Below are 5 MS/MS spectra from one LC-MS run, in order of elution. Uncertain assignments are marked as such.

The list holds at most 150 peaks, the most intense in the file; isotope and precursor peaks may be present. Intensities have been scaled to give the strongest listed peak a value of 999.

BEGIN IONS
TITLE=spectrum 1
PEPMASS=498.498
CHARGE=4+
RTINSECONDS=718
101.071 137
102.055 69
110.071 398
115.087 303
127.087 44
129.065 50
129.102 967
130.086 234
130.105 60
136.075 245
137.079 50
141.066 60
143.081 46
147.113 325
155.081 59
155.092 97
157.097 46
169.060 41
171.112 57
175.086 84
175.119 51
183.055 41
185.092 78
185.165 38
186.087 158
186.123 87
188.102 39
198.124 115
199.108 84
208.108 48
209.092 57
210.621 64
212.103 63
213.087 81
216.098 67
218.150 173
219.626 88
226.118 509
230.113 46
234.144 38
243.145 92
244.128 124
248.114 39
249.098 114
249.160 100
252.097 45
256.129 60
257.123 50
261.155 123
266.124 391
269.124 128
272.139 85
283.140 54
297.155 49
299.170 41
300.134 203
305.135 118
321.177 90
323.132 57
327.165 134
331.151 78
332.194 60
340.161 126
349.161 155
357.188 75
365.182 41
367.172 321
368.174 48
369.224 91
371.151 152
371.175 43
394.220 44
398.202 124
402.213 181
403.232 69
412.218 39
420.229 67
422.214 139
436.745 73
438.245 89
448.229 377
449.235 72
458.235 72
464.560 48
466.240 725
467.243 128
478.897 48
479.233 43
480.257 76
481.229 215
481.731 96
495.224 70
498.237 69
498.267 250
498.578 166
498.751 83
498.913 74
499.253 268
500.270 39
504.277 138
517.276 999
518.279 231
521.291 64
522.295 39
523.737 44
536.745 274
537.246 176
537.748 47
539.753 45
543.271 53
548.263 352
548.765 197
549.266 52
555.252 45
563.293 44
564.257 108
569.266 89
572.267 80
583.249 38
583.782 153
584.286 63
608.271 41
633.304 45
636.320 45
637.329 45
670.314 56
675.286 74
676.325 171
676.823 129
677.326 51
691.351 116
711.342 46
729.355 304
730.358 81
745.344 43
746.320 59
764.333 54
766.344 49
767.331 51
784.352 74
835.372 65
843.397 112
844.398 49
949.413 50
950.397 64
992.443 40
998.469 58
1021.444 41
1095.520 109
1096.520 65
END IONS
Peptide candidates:
* HQTVPQNTGGKNPDPW[Oxidation]AK [medium, 70%]
* something unlisted [very low, 30%]
Peak annotations:
ion	m/z
y4	517.276
y1-H2O	129.102
b4	466.240
immonium H	110.071
b2	266.124
b4-H2O	448.229
y1	147.113
b3	367.172
y6	729.355
y1-NH3	130.086
y4 13C	518.279
y3-H2O	402.213
y2	218.150
b3-H2O	349.161
immonium Q	101.071
b4 13C	467.243
int PQN	340.161
b6	691.351
b2-NH3	249.098
y7	843.397
int GGK	243.145
a4	438.245
b3-H2O²⁺	175.086
y6 13C	730.358
int GGKN	357.188
b4-H2O 13C	449.235
int TGG	216.098
y1-H2O 13C	130.105
y10²⁺	543.271
y7 13C	844.398
b3 13C	368.174
y6-H2O	711.342
int PQNTGG	555.252
b5	563.293
y6²⁺	365.182
b2-H2O	248.114
int PDPW[Oxidation]A	583.249

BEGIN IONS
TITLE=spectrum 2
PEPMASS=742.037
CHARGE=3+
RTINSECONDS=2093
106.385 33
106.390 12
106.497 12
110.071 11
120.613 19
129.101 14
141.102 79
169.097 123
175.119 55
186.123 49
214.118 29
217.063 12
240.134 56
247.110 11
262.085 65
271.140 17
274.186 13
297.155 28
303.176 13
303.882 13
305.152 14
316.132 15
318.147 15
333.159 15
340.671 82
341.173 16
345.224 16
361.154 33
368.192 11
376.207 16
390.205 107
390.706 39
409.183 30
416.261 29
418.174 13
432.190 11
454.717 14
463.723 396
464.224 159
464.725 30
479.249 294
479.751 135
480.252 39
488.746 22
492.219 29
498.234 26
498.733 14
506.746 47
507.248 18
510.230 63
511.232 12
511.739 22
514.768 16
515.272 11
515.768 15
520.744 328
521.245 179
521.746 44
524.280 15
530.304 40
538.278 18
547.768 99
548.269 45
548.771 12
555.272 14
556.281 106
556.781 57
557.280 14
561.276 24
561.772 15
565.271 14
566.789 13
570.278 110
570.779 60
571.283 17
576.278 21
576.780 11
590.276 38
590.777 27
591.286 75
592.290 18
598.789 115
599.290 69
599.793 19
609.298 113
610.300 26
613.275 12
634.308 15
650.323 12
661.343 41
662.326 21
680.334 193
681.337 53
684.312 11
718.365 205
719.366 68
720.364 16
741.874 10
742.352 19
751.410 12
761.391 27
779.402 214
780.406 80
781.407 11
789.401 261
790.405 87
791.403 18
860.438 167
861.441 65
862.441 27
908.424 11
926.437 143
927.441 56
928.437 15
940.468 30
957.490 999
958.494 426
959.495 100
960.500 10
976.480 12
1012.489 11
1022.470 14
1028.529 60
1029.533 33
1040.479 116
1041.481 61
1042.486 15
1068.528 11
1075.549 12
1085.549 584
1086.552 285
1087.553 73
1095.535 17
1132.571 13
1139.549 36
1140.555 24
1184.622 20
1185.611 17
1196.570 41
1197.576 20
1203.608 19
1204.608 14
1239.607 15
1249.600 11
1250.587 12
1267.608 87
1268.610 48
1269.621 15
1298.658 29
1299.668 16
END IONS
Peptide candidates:
* S[Phospho]NFSLAILNVGAPAAGMNAAVR [low, 60%]
* SNFS[Phospho]LAILNVGAPAAGMNAAVR [very low, 35%]
Positional isomers that this scan does not fully resolve.
Peak annotations for the first candidate:
ion	m/z
y10	957.490
y12	1085.549
y10 13C	958.494
y10²⁺	479.249
y12 13C	1086.552
y8	789.401
y7	718.365
y9	860.438
b8	926.437
y10²⁺ 13C	479.751
int AP	169.097
b9	1040.479
y10 13C2	959.495
y8 13C	790.405
b12	1267.608
int AP-CO	141.102
y12 13C2	1087.553
y7 13C	719.366
y9 13C	861.441
b9 13C	1041.481
y11	1028.529
b8 13C	927.441
int APA	240.134
y1	175.119
int NV-CO	186.123
b12 13C	1268.610
y6	661.343
b11	1196.570
y5	530.304
y10²⁺ 13C2	480.252
b10	1139.549
y11 13C	1029.533
y10-NH3	940.468
y14	1298.658
int NV	214.118
y4	416.261
int GAPA	297.155
y9 13C2	862.441
b10 13C	1140.555
b11 13C	1197.576
y13	1184.622
y8 13C2	791.403
int NVG	271.140
y7 13C2	720.364
y11²⁺	514.768
y3	345.224
y14 13C	1299.668
b9 13C2	1042.486
a12	1239.607
b12 13C2	1269.621
b8 13C2	928.437
b9-H2O	1022.470
b4-H3PO4	418.174
y2	274.186
b12-NH3	1250.587
y12-NH3	1068.528
b8-H2O	908.424
a9	1012.489
y11²⁺ 13C	515.272
b12-H2O	1249.600
y10 13C3	960.500

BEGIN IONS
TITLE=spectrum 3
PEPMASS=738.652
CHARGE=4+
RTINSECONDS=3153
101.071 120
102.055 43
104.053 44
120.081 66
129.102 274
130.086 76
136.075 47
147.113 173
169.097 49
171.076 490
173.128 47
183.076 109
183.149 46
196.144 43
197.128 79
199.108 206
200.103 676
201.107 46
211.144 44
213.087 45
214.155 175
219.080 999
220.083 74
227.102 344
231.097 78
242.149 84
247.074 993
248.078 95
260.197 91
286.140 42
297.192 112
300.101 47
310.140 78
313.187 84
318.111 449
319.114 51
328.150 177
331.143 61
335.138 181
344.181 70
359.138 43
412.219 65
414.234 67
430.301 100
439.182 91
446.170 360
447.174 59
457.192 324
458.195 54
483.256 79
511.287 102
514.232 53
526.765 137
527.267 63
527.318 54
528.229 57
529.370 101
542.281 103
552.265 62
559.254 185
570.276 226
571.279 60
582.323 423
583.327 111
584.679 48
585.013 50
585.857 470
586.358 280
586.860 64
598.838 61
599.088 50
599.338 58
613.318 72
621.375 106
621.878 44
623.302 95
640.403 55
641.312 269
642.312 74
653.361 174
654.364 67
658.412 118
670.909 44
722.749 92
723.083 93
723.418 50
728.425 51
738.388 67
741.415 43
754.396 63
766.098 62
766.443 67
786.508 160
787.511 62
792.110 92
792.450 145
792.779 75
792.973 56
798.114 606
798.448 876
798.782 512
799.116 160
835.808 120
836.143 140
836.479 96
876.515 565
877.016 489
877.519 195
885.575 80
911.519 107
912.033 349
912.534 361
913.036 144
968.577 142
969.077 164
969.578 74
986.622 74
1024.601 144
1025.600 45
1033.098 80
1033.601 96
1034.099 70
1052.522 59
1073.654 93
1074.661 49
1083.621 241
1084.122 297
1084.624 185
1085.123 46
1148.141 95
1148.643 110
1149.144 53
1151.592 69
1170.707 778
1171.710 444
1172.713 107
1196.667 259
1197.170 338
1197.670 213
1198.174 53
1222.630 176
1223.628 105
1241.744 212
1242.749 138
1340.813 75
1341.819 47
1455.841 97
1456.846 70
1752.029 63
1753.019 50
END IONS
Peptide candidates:
* DMAQLPETEIAPAKDVAPSTVKEVGLLK selected as M+1 [high, 99%]
Modifications: none
Elemental formula: C130H220N32O43S
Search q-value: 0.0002
Order taken from the database: D1-M2, P12-K14, G25-L26
Peak annotations:
ion	m/z
a2	219.080
b2	247.074
y23³⁺ 13C	798.448
y11	1170.707
int AQ	200.103
y23³⁺	798.114
y17²⁺	876.515
y23³⁺ 13C2	798.782
y17²⁺ 13C	877.016
y11²⁺	585.857
b3	318.111
y11 13C	1171.710
int PAKDVA	582.323
y18²⁺ 13C	912.534
b4	446.170
y18²⁺	912.033
int PE	227.102
y23²⁺ 13C	1197.170
int PETE	457.192
y21²⁺ 13C	1084.122
y11²⁺ 13C	586.358
y1-H2O	129.102
int PETEIA	641.312
y23²⁺	1196.667
y21²⁺	1083.621
int PETEI	570.276
y23²⁺ 13C2	1197.670
y12	1241.744
int PE-CO	199.108
y17²⁺ 13C2	877.519
y21²⁺ 13C2	1084.624
b5	559.254
int PET	328.150
int QL-CO	214.155
y1	147.113
y19²⁺ 13C	969.077
y23³⁺ 13C3	799.116
y7	786.508
y18²⁺ 13C2	913.036
y19²⁺	968.577
y24³⁺ 13C	836.143
y12 13C	1242.749
immonium Q	101.071
y24³⁺	835.808
y6	658.412
int PAK	297.192
int PAKDVA 13C	583.327
y22²⁺ 13C	1148.643
y11 13C2	1172.713
y12²⁺	621.375
int PAKDV	511.287
y5	529.370
y4	430.301
y14	1455.841
y24³⁺ 13C2	836.479
y20²⁺ 13C	1033.601
y22²⁺	1148.141
b2 13C	248.078
y21³⁺ 13C	723.083
y10	1073.654
y21³⁺	722.749
y2	260.197
int QL	242.149
int AQL	313.187
y20²⁺	1033.098
y8	885.575
int ET	231.097
int PET-H2O	310.140
y1-NH3	130.086
y13	1340.813
int PETEIA 13C	642.312
a2 13C	220.083
y9	986.622
y19²⁺ 13C2	969.578
int TEI	344.181
y20²⁺ 13C2	1034.099
y14 13C	1456.846
int AKDV	414.234
int PAKD	412.219
y11²⁺ 13C2	586.860
y17	1752.029
y7 13C	787.511
int MAQ	331.143
int PETEI 13C	571.279
b4 13C	447.174
y6-H2O	640.403
int PETE 13C	458.195
y23²⁺ 13C3	1198.174
y22²⁺ 13C2	1149.144
b3 13C	319.114
y14²⁺	728.425
y17³⁺ 13C	585.013
y21³⁺ 13C2	723.418
y17 13C	1753.019
y10 13C	1074.661
int AP	169.097
y17³⁺	584.679
y13 13C	1341.819
b3-H2O	300.101
y21²⁺ 13C3	1085.123
int LP-CO	183.149
int AQ 13C	201.107
int ET-H2O	213.087
y12²⁺ 13C	621.878
immonium M	104.053
y13²⁺	670.909
int LP	211.144
immonium E	102.055
int DVA	286.140

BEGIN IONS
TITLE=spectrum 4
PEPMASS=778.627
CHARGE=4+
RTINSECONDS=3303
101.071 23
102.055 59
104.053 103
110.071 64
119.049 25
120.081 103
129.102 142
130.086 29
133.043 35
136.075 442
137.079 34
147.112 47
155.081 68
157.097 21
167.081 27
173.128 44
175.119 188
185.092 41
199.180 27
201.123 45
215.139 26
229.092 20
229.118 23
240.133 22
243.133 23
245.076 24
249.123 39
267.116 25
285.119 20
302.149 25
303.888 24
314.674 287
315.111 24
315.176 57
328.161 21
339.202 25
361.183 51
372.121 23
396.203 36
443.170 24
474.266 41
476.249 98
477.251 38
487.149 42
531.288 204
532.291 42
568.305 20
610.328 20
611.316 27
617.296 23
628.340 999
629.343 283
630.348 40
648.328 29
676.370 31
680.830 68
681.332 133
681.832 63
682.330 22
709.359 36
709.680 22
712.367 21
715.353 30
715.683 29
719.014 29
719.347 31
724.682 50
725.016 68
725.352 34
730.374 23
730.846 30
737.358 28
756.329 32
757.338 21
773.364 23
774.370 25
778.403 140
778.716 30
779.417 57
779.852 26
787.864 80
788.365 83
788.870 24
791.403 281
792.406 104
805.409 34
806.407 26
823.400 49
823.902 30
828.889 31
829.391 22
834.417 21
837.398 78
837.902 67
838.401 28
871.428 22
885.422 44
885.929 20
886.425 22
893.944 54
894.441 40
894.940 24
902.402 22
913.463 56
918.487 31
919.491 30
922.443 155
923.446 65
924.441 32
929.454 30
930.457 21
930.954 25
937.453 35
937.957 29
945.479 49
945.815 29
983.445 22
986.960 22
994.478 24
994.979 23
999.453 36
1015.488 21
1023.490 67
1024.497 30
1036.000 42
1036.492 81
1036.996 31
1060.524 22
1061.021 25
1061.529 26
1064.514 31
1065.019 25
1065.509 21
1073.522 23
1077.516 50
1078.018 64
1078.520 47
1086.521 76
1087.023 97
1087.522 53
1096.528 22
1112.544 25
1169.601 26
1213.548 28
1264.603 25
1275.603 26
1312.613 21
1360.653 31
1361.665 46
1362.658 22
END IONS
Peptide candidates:
* C[Pyro-carbamidomethyl]DIDIRKDLYANNVLSGGTTMYPGIADR [medium, 70%]
* something unlisted [very low, 30%]
Peak annotations:
ion	m/z
y6	628.340
immonium Y	136.075
y6²⁺	314.674
y6 13C	629.343
y7	791.403
y5	531.288
y1	175.119
y8	922.443
y7 13C	792.406
immonium M	104.053
b20-H2O²⁺ 13C	1087.023
b13²⁺ 13C	788.365
b19-NH3²⁺	1036.492
b13²⁺	787.864
b14²⁺	837.398
b20-H2O²⁺	1086.521
int PG	155.081
b14²⁺ 13C	837.902
y9	1023.490
y8 13C	923.446
y6²⁺ 13C	315.176
b15²⁺	893.944
b20-H2O²⁺ 13C2	1087.522
y3	361.183
int LS	201.123
int LS-CO	173.128
b15-NH3²⁺	885.422
b4	487.149
b19-H2O²⁺	1036.000
y5 13C	532.291
y4	474.266
y6 13C2	630.348
b15²⁺ 13C	894.441
b8	999.453
y7²⁺	396.203
b16²⁺	937.453
immonium Y 13C	137.079
y8 13C2	924.441
b6	756.329
b14-NH3²⁺	828.889
b19-NH3²⁺ 13C	1036.996
y9 13C	1024.497
b12²⁺	730.846
b16²⁺ 13C	937.957
b14²⁺ 13C2	838.401
y6-NH3	611.316
b10	1275.603
b21³⁺	774.370
int PGIA	339.202
b9	1112.544
b15²⁺ 13C2	894.940
b18²⁺	994.478
b13²⁺ 13C2	788.870
b18²⁺ 13C	994.979
int DI	229.118
b3	372.121
b15-NH3²⁺ 13C2	886.425
b14-NH3²⁺ 13C	829.391
b6 13C	757.338
int NNV	328.161
y6-H2O	610.328
int NN	229.092
b15-NH3²⁺ 13C	885.929

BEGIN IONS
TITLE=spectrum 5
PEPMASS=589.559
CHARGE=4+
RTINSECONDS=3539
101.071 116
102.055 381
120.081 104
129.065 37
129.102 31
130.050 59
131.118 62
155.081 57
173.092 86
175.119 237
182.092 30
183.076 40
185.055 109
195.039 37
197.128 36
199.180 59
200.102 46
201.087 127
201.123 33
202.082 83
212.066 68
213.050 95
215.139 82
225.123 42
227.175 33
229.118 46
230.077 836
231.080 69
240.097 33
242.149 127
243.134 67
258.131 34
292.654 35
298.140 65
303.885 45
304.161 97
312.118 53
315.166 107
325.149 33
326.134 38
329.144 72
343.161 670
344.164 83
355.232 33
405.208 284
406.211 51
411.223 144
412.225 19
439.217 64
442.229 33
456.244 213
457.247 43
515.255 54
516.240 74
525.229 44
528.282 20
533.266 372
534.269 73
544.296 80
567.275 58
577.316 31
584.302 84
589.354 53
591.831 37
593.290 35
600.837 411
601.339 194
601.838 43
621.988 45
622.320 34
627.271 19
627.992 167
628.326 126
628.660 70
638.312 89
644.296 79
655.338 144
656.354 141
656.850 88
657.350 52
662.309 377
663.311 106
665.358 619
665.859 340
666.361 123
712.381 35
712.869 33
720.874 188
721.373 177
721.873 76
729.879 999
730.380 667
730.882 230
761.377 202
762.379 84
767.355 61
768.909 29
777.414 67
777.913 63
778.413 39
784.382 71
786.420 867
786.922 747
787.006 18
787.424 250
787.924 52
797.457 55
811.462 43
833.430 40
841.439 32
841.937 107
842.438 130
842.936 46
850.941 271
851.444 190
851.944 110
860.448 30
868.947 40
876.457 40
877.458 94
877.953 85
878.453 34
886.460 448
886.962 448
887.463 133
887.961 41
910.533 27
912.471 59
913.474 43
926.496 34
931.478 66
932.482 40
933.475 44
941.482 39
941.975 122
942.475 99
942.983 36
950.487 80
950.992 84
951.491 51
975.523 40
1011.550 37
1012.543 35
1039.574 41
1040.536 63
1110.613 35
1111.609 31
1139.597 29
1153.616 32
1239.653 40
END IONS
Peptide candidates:
* NN[Deamidated]LLQAELEELRAVVEQTER [low, 60%]
* N[Deamidated]NLLQAELEELRAVVEQTER [very low, 35%]
Positional isomers that this scan does not fully resolve.
Peak annotations for the first candidate:
ion	m/z
y12²⁺	729.879
y13²⁺	786.420
b2	230.077
y13²⁺ 13C	786.922
b3	343.161
y12²⁺ 13C	730.380
y11²⁺	665.358
y15²⁺	886.460
y15²⁺ 13C	886.962
y10²⁺	600.837
immonium E	102.055
y5	662.309
y4	533.266
y11²⁺ 13C	665.859
y3	405.208
y14²⁺	850.941
y13²⁺ 13C2	787.424
y1	175.119
y12²⁺ 13C2	730.882
b4	456.244
y6	761.377
y10²⁺ 13C	601.339
y14²⁺ 13C	851.444
y12-H2O²⁺	720.874
y12-H2O²⁺ 13C	721.373
b6	655.338
y11-H2O²⁺	656.354
y15²⁺ 13C2	887.463
y7-H2O	842.438
int LQ	242.149
int AE	201.087
y11²⁺ 13C2	666.361
y16-NH3²⁺	941.975
immonium Q	101.071
y14²⁺ 13C2	851.944
a3	315.166
y14-H2O²⁺	841.937
y5 13C	663.311
y16-NH3²⁺ 13C	942.475
y2	304.161
b2-NH3	213.050
y15-H2O²⁺	877.458
b6-NH3	638.312
y11-H2O²⁺ 13C	656.850
int AE-CO	173.092
y15-H2O²⁺ 13C	877.953
b5	584.302
y6 13C	762.379
y16²⁺ 13C	950.992
a2	202.082
b3 13C	344.164
int EL-CO	215.139
y9²⁺	544.296
y16²⁺	950.487
y5-H2O	644.296
y12-H2O²⁺ 13C2	721.873
y4-NH3	516.240
y4 13C	534.269
int QAE	329.144
b7	784.382
b2 13C	231.080
b2-H2O	212.066
int EL	243.134
y13-H2O²⁺	777.414
y8	931.478
b4-NH3	439.217
y13-H2O²⁺ 13C	777.913
b7-NH3	767.355
int LL-CO	199.180
b5-NH3	567.275
y4-H2O	515.255
y11-H2O²⁺ 13C2	657.350
y13²⁺ 13C3	787.924
y16²⁺ 13C2	951.491
y3 13C	406.211
int QA	200.102
int N[Deamidated]L	229.118
b4 13C	457.247
y10²⁺ 13C2	601.838
int EL-H2O	225.123
y15²⁺ 13C3	887.961
y8 13C	932.482
int AE-H2O	183.076
y13-H2O²⁺ 13C2	778.413
y16-H2O²⁺	941.482
b3-NH3	326.134
y10-H2O²⁺	591.831
y16-NH3²⁺ 13C2	942.983
y4-H2O²⁺	258.131
y15-H2O²⁺ 13C2	878.453
int LL	227.175
int N[Deamidated]L-CO	201.123
b12²⁺	712.869
int LLQ	355.232
int LQAE	442.229
b3-H2O	325.149
y7	860.448

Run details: Sample origin: Homo sapiens. Experimental condition: material: right atrium biopsy; clinical group: mitral valve regurgitation; fraction: 4. Proteins were subjected to digestion with trypsin. Fragmentation: HCD; instrument: Q Exactive.